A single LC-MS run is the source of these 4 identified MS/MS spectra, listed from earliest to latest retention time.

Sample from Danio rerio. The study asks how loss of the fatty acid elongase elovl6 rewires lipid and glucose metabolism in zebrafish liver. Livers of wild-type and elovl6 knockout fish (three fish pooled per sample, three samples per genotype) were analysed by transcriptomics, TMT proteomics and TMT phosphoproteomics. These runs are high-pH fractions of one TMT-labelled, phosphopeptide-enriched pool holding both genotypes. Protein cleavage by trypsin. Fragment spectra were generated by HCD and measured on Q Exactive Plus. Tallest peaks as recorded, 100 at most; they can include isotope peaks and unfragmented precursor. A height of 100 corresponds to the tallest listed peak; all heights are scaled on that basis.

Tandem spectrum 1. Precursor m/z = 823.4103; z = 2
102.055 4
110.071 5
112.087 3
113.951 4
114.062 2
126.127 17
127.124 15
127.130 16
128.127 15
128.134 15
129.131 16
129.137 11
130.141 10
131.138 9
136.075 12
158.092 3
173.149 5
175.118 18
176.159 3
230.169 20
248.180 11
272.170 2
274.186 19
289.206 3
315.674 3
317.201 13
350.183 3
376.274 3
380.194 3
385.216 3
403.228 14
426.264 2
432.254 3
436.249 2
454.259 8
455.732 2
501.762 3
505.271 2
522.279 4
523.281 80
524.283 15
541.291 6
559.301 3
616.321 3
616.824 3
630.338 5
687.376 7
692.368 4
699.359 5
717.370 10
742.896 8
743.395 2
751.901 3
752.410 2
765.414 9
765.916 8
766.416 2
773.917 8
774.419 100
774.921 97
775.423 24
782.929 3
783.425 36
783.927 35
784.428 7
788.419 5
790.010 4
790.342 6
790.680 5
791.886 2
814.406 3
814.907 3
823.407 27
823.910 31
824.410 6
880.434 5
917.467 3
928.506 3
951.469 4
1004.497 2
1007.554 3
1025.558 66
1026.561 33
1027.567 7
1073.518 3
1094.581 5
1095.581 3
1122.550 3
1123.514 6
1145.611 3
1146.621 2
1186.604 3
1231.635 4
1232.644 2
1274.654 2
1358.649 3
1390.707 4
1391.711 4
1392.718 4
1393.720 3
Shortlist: {"[+229.1629]-SHS[+79.9663]PPVITDEVR": "high, 99%"}
Modifications: a TMT 6/10/11-plex tag on the N-terminus and phosphorylation on S3
Formula: C65[13C]4H114N18[15N]O25P
Error: -0.9 ppm
From protein: [histone H3]-trimethyl-L-lysine(9) demethylase (kdm4c, A2RRT0)
Peaks accounted for:
  175.118 y1
  274.186 y2
  403.228 y3
  928.506 y8
  1025.558 y9
  317.201 b1
  454.259 b2
  158.092 y1-NH3
  385.216 y3-H2O
  1007.554 y9-H2O
  1094.581 y10-H3PO4
  1231.635 y11-H3PO4
  616.321 y11-H3PO4++
  436.249 b2-H2O
  523.281 b3-H3PO4
  1145.611 b9-H3PO4
  1274.654 b10-H3PO4
  289.206 a1
  426.264 a2
  774.419 parent-H3PO4++
  814.406 parent-H2O++
  823.407 parent++
  102.055 imm(E)
  110.071 imm(H)
  112.087 imm(R-NH3)
  230.169 tag ion
  126.127 tag reporter
  127.124 tag reporter
  127.130 tag reporter
  128.127 tag reporter
  128.134 tag reporter
  129.131 tag reporter
  129.137 tag reporter
  130.141 tag reporter
  131.138 tag reporter
  524.283 b3-H3PO4 M+1
  616.824 y11-H3PO4++ M+1
  774.921 parent-H3PO4++ M+1
  775.423 parent-H3PO4++ M+2
  814.907 parent-H2O++ M+1
  823.910 parent++ M+1
  824.410 parent++ M+2
  1026.561 y9 M+1
  1027.567 y9 M+2
  1095.581 y10-H3PO4 M+1
  1146.621 b9-H3PO4 M+1
  1232.644 y11-H3PO4 M+1

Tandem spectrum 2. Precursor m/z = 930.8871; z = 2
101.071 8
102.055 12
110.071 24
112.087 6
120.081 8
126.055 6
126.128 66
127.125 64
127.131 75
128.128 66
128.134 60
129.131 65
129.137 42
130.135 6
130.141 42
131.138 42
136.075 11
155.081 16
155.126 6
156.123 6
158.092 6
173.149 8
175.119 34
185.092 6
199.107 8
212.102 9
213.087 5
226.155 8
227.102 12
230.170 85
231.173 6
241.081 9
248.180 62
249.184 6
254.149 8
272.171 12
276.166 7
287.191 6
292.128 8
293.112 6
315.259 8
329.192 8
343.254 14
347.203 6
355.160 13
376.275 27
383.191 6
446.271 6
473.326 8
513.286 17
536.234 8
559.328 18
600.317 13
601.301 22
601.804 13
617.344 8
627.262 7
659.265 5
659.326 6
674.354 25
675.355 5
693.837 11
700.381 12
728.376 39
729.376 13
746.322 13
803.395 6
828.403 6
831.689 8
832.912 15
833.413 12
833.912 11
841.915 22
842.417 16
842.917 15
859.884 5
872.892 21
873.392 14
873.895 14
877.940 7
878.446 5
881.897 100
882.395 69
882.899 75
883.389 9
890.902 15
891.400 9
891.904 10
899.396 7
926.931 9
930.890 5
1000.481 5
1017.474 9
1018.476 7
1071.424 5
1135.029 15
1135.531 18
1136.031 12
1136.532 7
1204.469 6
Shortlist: {"[+229.1629]-LTDDEMT[+79.9663]GY[+79.9663]VATR": "high, 99%"}
Modifications: a TMT 6/10/11-plex tag on the N-terminus, phosphorylation on T7 and phosphorylation on Y9
Formula: C69[13C]4H120N17[15N]O32P2S
Error: -1.1 ppm
From protein: Mitogen-activated protein kinase 14B (mapk14b, Q9DGE1)
Peaks accounted for:
  175.119 y1
  276.166 y2
  347.203 y3
  446.271 y4
  746.322 y6
  343.254 b1
  559.328 b3
  674.354 b4
  803.395 b5
  158.092 y1-NH3
  329.192 y3-H2O
  1204.469 y10-H3PO4
  1017.474 b7-H3PO4
  315.259 a1
  881.897 parent-H3PO4++
  930.890 parent++
  102.055 imm(E)
  112.087 imm(R-NH3)
  136.075 imm(Y)
  230.170 tag ion
  126.128 tag reporter
  127.125 tag reporter
  127.131 tag reporter
  128.128 tag reporter
  128.134 tag reporter
  129.131 tag reporter
  129.137 tag reporter
  130.135 tag reporter
  130.141 tag reporter
  131.138 tag reporter
  231.173 tag ion M+1
  675.355 b4 M+1
  882.395 parent-H3PO4++ M+1
  882.899 parent-H3PO4++ M+2
  1018.476 b7-H3PO4 M+1

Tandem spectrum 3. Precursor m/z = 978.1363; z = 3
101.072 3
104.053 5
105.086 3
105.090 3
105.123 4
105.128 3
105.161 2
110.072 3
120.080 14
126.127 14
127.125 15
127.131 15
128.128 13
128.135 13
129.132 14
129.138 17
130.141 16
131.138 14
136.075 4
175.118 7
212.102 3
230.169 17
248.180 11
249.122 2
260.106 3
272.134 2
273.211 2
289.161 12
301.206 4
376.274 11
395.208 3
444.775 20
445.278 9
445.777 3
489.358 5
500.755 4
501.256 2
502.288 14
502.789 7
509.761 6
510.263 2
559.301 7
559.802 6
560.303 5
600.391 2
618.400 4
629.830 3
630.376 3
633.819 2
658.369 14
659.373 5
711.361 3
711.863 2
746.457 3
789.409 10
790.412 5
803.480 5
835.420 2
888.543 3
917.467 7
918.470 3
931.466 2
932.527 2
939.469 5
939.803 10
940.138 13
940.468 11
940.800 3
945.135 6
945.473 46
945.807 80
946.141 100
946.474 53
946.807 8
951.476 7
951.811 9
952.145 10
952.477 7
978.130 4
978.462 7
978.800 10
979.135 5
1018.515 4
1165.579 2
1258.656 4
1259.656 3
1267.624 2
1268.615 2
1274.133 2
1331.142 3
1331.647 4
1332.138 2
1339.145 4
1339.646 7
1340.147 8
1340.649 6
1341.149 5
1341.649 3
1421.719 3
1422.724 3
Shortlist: {"[+229.1629]-AGSNVMQTFTFYAS[+79.9663]DDK[+229.1629]LENR": "high, 99%"}
Modifications: a TMT 6/10/11-plex tag on the N-terminus, phosphorylation on S14 and a TMT 6/10/11-plex tag on K17
Formula: C119[13C]8H197N30[15N]2O43PS
Error: -0.3 ppm
From protein: Betaine--homocysteine S-methyltransferase 1 (bhmt, Q32LQ4)
Peaks accounted for:
  175.118 y1
  289.161 y2
  888.543 y5
  444.775 y5++
  502.288 y6++
  301.206 b1
  559.301 b4
  658.369 b5
  789.409 b6
  917.467 b7
  1018.515 b8
  1165.579 b9
  272.134 y2-NH3
  1258.656 y9-H3PO4
  629.830 y9-H3PO4++
  1421.719 y10-H3PO4
  711.361 y10-H3PO4++
  835.420 y12-H3PO4++
  273.211 a1
  630.376 a5
  945.473 parent-H3PO4+++
  978.130 parent+++
  249.122 internal TF
  260.106 internal MQ
  600.391 internal K[+229.1629]LE
  101.072 imm(Q)
  104.053 imm(M)
  120.080 imm(F)
  136.075 imm(Y)
  230.169 tag ion
  126.127 tag reporter
  127.125 tag reporter
  127.131 tag reporter
  128.128 tag reporter
  128.135 tag reporter
  129.132 tag reporter
  129.138 tag reporter
  130.141 tag reporter
  131.138 tag reporter
  445.278 y5++ M+1
  445.777 y5++ M+2
  502.789 y6++ M+1
  560.303 b4 M+1
  659.373 b5 M+1
  711.863 y10-H3PO4++ M+1
  790.412 b6 M+1
  918.470 b7 M+1
  945.807 parent-H3PO4+++ M+1
  946.141 parent-H3PO4+++ M+2
  946.474 parent-H3PO4+++ M+3
  978.462 parent+++ M+1
  978.800 parent+++ M+2
  979.135 parent+++ M+3
  1259.656 y9-H3PO4 M+1
  1422.724 y10-H3PO4 M+1

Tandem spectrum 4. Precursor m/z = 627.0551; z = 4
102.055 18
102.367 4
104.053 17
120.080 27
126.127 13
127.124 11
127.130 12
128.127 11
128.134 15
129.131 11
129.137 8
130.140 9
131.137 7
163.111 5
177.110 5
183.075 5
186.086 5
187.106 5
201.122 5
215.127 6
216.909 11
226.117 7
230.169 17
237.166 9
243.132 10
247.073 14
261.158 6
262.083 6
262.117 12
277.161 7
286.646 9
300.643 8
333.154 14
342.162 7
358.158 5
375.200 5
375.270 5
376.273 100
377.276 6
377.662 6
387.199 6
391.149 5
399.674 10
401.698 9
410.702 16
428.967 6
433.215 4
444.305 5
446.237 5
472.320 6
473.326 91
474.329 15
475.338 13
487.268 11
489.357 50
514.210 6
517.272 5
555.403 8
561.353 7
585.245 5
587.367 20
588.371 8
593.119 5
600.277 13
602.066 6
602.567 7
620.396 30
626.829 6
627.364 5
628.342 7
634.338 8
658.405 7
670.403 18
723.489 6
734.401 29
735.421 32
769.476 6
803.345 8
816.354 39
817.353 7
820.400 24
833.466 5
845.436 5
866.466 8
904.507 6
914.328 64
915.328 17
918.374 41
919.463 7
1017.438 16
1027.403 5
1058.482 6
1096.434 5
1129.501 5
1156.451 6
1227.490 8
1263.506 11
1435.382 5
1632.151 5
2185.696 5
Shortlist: {"[+229.1629]-GDS[+79.9663]ETDLEALFNAVM[+15.9949]NPK[+229.1629]": "fairly high, 95%"}
Modifications: a TMT 6/10/11-plex tag on the N-terminus, phosphorylation on S3, oxidation on M15 and a TMT 6/10/11-plex tag on K18
Formula: C99[13C]8H172N23[15N]2O39PS
Error: +0.1 ppm
From protein: Transcriptional coactivator YAP1 (yap1, Q1L8J7)
Peaks accounted for:
  376.273 y1
  473.326 y2
  237.166 y2++
  587.367 y3
  734.401 y4
  833.466 y5
  904.507 y6
  914.328 b6
  1027.403 b7
  1156.451 b8
  1227.490 b9
  670.403 y4-CH4SO
  769.476 y5-CH4SO
  845.436 y13-NH3++
  600.277 b4-H3PO4
  816.354 b6-H3PO4
  1058.482 b8-H3PO4
  186.086 internal NA
  243.132 internal LE
  261.158 internal LF
  262.083 internal M[+15.9949]N
  262.117 internal FN
  333.154 internal FNA
  358.158 internal DLE
  375.200 internal LFN
  446.237 internal ALFN
  102.055 imm(E)
  104.053 imm(M)
  120.080 imm(F)
  230.169 tag ion
  126.127 tag reporter
  127.124 tag reporter
  127.130 tag reporter
  128.127 tag reporter
  128.134 tag reporter
  129.131 tag reporter
  129.137 tag reporter
  130.140 tag reporter
  131.137 tag reporter
  377.276 y1 M+1
  474.329 y2 M+1
  588.371 y3 M+1
  817.353 b6-H3PO4 M+1
  915.328 b6 M+1